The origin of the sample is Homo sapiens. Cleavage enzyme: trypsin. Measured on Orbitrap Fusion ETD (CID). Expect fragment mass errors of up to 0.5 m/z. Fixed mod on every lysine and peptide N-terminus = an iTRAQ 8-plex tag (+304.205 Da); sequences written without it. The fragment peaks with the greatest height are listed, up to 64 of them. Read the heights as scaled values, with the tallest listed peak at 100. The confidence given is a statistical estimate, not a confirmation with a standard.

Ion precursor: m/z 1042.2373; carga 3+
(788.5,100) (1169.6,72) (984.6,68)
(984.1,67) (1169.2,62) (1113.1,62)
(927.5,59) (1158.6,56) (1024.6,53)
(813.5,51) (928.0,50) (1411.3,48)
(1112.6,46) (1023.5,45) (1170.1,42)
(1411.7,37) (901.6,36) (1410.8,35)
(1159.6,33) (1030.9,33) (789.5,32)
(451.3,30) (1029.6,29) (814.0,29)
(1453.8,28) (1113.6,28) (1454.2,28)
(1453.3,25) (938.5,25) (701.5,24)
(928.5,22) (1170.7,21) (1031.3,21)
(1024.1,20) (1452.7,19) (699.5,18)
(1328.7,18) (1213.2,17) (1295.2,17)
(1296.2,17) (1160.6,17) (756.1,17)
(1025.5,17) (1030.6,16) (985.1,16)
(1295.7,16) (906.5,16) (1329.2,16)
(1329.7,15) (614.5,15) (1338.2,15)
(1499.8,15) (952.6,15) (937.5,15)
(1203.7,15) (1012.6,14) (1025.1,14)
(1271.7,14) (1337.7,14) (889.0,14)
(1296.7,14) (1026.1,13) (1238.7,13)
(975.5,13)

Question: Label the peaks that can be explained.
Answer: y1 451.3; y2 614.5; b7²⁺ 699.5; y3 701.5; b8²⁺ 756.1; y4 788.5; y4 13C 789.5; b9²⁺ 813.5; y5 901.6; b11²⁺ 927.5; b12-NH3²⁺ or b12-H2O²⁺ 975.5; b12²⁺ 984.1; y6-NH3 1012.6; y6 1029.6; y6 13C 1030.6; b14²⁺ 1112.6; y7 1158.6; y7 13C 1159.6; b15²⁺ 1169.6; b16-H2O²⁺ 1203.7; y8 1271.7; b18-H2O²⁺ 1328.7; b18²⁺ 1337.7; y10 1499.8

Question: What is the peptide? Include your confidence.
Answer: SKELTTEIDNNIEQISSYK
Match probability: 0.99